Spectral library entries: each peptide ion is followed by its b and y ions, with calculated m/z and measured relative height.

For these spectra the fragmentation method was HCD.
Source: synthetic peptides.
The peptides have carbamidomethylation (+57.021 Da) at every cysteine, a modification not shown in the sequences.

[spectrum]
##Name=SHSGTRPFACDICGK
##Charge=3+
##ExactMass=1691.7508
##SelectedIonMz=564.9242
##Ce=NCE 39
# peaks
147.113 <260> "y1"
204.134 <430> "y2"
225.098 <999> "b2"
312.130 <80> "b3"
364.165 <460> "y3"
435.714 <10> "b8(2+)"
471.233 <20> "b9(2+)"
477.249 <120> "y4"
608.762 <100> "b11(2+)"
626.300 <30> "b6"
691.321 <60> "y12(2+)"
734.837 <150> "y13(2+)"
752.307 <40> "y6"
823.344 <40> "y7"
870.422 <10> "b8"
1067.465 <50> "y9"
1216.516 <90> "b11"

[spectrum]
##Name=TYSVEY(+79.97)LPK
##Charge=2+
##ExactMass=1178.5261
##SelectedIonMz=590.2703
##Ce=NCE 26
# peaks
147.113 <10> "y1"
244.166 <100> "y2"
265.118 <360> "b2"
352.150 <90> "b3"
357.250 <30> "y3"
414.699 <10> "y6(2+)"
458.215 <20> "y7(2+)"
539.746 <60> "y8(2+)"
600.279 <90> "y4"
729.322 <260> "y5"
828.390 <190> "y6"
915.422 <999> "y7"
1078.486 <20> "y8"

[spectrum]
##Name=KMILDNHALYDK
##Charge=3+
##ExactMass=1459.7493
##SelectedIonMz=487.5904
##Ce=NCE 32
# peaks
147.113 <999> "y1"
262.140 <523> "y2"
373.227 <71> "b3"
373.695 <214> "y6(2+)"
425.203 <428> "y3"
426.723 <214> "b7(2+)"
430.717 <405> "y7(2+)"
462.242 <190> "b8(2+)"
488.230 <714> "y8(2+)"
538.287 <309> "y4"
544.772 <476> "y9(2+)"
601.314 <309> "y10(2+)"
609.324 <571> "y5"
657.829 <71> "b11(2+)"
666.834 <190> "y11(2+)"
715.381 <143> "b6"
746.383 <167> "y6"
975.453 <333> "y8"
1088.537 <262> "y9"

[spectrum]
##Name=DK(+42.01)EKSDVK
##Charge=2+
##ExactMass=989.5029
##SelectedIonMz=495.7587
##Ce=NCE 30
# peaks
147.113 <440> "y1"
246.181 <999> "y2"
286.140 <180> "b2"
415.182 <140> "b3"
438.245 <200> "y7(2+)"
448.240 <80> "y4"
576.335 <100> "y5"
630.309 <70> "b5"
705.378 <230> "y6"
745.336 <909> "b6"
844.405 <150> "b7"